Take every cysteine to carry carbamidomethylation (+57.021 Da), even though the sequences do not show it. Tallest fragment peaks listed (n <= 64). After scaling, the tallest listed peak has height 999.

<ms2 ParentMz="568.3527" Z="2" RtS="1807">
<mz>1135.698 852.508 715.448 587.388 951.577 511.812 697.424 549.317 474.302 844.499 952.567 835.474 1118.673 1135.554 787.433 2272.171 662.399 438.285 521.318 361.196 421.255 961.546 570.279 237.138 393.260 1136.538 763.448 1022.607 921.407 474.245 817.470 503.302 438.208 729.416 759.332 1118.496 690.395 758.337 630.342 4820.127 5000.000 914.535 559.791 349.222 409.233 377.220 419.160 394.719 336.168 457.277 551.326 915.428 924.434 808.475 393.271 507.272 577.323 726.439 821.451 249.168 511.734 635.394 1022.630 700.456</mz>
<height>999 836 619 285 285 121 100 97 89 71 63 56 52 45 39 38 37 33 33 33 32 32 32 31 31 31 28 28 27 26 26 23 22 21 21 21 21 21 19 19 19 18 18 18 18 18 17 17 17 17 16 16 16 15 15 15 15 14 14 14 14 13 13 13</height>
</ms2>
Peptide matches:
1. LAVHQLTVVR | 99%
Mods: none
Molecular formula: C51H90N16O13
Calculated monoisotopic mass: 1134.6873 Da
Mass error: +3.1 ppm
Share of listed intensity explained: 77%
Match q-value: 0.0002
Measured neutral mass: 1134.691 Da
Order not shown by the fragments: V8-R10
Assigned peaks: 349.22 (y6-H2O(2+)); 393.26 (a4); 421.26 (b4); 457.28 (y4-NH3); 474.30 (y4); 503.30 (y9-NH3(2+)); 511.81 (y9(2+)); 521.32 (a5); 549.32 (b5); 587.39 (y5); 662.40 (b6); 715.45 (y6); 763.45 (b7); 835.47 (y7-NH3); 844.50 (b8-H2O); 852.51 (y7); 951.58 (y8); 1022.61 (y9); 1135.70 (prec)

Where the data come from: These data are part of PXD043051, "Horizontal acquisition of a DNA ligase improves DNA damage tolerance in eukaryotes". Organism(s): Adineta vaga. Proteins were cut into peptides with trypsin. MS instrument: timsTOF Pro.